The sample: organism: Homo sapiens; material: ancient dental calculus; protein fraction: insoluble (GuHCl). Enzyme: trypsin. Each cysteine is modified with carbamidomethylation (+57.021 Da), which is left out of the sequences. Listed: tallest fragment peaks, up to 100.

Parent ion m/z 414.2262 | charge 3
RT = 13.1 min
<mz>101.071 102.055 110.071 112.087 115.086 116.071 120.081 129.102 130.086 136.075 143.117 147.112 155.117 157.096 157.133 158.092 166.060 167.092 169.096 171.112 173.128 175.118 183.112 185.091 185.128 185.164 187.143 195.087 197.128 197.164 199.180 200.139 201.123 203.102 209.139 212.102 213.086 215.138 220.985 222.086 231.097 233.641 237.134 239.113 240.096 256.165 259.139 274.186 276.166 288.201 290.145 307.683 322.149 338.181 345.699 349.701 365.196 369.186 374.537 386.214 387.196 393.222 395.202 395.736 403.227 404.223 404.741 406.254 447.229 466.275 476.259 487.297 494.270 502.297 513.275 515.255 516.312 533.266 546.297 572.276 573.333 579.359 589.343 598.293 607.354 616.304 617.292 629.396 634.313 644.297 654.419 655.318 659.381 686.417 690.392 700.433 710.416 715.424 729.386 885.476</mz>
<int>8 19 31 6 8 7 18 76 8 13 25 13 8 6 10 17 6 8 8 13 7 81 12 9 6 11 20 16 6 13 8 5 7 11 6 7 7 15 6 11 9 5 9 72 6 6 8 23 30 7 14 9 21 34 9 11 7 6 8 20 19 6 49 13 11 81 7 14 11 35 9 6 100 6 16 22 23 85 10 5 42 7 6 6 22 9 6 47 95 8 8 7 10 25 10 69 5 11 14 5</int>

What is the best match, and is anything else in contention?
THVGVLTEQTR
Estimated confidence: almost certain
Close rivals: none

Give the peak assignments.
101.071 (Q immonium) | 102.055 (E immonium) | 110.071 (H immonium) | 112.087 (R-NH3 immonium) | 129.102 (internal VG-CO) | 157.096 (internal VG) | 158.092 (y1-NH3+) | 175.118 (y1+) | 187.143 (internal LT-CO) | 197.128 (internal LT-H2O) | 203.102 (internal TE-CO) | 209.139 (internal HV-CO) | 213.086 (internal TE-H2O) | 215.138 (internal LT) | 231.097 (internal TE) | 237.134 (internal HV) | 239.113 (b2+) | 256.165 (internal VGV) | 259.139 (y2-NH3+) | 276.166 (y2+) | 338.181 (b3+) | 345.699 (b7-H2O++) | 365.196 (y6-H2O++) | 386.214 (y3-H2O+) | 387.196 (y3-NH3+) | 393.222 (internal HVGV) | 395.202 (b4+) | 404.223 (y3+) | 466.275 (a5+) | 476.259 (b5-H2O+) | 494.270 (b5+) | 515.255 (y4-H2O+) | 533.266 (y4+) | 579.359 (a6+) | 589.343 (b6-H2O+) | 607.354 (b6+) | 616.304 (y5-H2O+) | 617.292 (y5-NH3+) | 634.313 (y5+) | 690.392 (b7-H2O+) | 729.386 (y6-H2O+) | 885.476 (y8-H2O+)

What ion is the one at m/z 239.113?
The ion observed at m/z 239.113 is b2+. It represents the first 2 residues (TH), charge 1+.

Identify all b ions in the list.
b2, b3, b4, b5 and b6.

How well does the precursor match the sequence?
A theoretical m/z of 414.2263 puts the error at -0.3 ppm.

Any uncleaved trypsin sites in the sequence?
Zero missed sites.